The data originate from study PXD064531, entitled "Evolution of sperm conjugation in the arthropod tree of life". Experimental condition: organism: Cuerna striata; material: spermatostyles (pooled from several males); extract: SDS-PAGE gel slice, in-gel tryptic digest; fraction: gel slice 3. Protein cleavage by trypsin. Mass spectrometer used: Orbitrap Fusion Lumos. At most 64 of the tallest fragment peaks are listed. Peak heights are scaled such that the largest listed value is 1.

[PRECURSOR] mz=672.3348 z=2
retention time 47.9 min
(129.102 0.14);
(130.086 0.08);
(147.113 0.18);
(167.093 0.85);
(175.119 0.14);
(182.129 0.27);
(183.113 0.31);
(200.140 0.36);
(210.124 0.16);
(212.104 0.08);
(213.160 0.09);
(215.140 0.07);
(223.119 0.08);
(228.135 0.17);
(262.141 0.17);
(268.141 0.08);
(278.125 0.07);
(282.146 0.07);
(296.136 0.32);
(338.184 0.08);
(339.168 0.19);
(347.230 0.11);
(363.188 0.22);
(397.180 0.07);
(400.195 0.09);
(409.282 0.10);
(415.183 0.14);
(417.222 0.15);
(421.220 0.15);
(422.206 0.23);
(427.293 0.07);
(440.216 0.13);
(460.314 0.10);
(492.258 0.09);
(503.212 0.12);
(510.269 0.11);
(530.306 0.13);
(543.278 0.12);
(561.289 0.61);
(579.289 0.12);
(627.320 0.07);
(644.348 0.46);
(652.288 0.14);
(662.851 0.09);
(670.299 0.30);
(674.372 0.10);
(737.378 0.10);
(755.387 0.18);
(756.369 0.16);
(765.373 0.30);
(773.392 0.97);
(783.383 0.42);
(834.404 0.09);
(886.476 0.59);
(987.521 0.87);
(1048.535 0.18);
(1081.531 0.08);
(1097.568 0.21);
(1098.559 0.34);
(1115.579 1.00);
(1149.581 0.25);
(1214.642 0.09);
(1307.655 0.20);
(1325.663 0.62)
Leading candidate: KAYFC[+57.0215]LLEGDK (99%)
Chemical formula: C61H94N14O18S; Matched intensity: 28%; Cleavages seen: 6 of 10; Protein match: Uncharacterized protein (g.22392, A0A1B6F1S2); Location: 134-144; Residues whose order the peaks leave open: K1-A2, Y3-F4, L7-G9
Fragment assignments: [(561.29, "y5"), (783.38, "b6"), (200.14, "b2"), (183.11, "b2-NH3"), (765.37, "b6-H2O"), (670.30, "b5"), (182.13, "b2-H2O"), (755.39, "a6"), (147.11, "y1"), (262.14, "y2"), (129.10, "y1-H2O"), (652.29, "b5-H2O"), (415.18, "int(LEGD)"), (543.28, "y5-H2O"), (510.27, "b4"), (674.37, "y6"), (492.26, "b4-H2O"), (834.40, "y7"), (130.09, "y1-NH3")]